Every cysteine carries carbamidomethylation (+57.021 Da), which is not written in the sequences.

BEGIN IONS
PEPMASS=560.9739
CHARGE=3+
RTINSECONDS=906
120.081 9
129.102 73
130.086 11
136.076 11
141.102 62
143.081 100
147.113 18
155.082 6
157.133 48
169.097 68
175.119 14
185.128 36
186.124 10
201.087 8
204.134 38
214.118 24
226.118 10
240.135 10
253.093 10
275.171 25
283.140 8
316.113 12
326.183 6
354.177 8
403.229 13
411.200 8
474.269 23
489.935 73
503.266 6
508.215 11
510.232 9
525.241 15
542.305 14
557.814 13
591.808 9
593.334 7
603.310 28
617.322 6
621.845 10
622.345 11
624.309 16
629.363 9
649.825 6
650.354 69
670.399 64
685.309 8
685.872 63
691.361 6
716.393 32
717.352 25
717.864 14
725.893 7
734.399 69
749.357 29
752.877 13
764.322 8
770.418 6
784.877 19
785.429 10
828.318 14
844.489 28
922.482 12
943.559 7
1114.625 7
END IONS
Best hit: AAAPAGGAGNVKIEAGAAGK
ID confidence: confident
Not ruled out: none
Modifications: none; Formula: C71H121N23O24; Calculated monoisotopic mass: 1679.8955 Da; Mass error: +2.6 ppm; Intensity explained: 67%; Bonds covered: 17 of 19; Taxon: Roseburia intestinalis
Annotated peaks: 129.102 y1-H2O | 130.086 y1-NH3 | 141.102 int AP-CO | 143.081 b2 | 147.113 y1 | 169.097 int AP | 186.124 a3 | 201.087 int EA | 204.134 y2 | 214.118 b3 | 226.118 int PAG | 240.135 int AAP | 275.171 y3 | 283.140 int PAGG | 354.177 int PAGGA | 403.229 y5 | 411.200 int PAGGAG | 474.269 y6 | 489.935 y17+++ | 557.814 y12++ | 593.334 y13++ | 603.310 y7 | 621.845 y14++ | 622.345 y14++ 13C | 624.309 b9 | 650.354 y15++ | 685.872 y16++ | 716.393 y8 | 734.399 y17++ | 844.489 y9 | 943.559 y10 | 1114.625 y12

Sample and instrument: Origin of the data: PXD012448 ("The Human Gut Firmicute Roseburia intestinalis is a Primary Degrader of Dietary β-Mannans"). In terms of species, the sample is from Roseburia intestinalis L1-82. The sample: strain: L1-82; genome: PRJNA30005; medium: YCFA with 0.5% glucose; time: mid-exponential phase. Cleavage enzyme: trypsin. Acquisition: HCD on Q Exactive.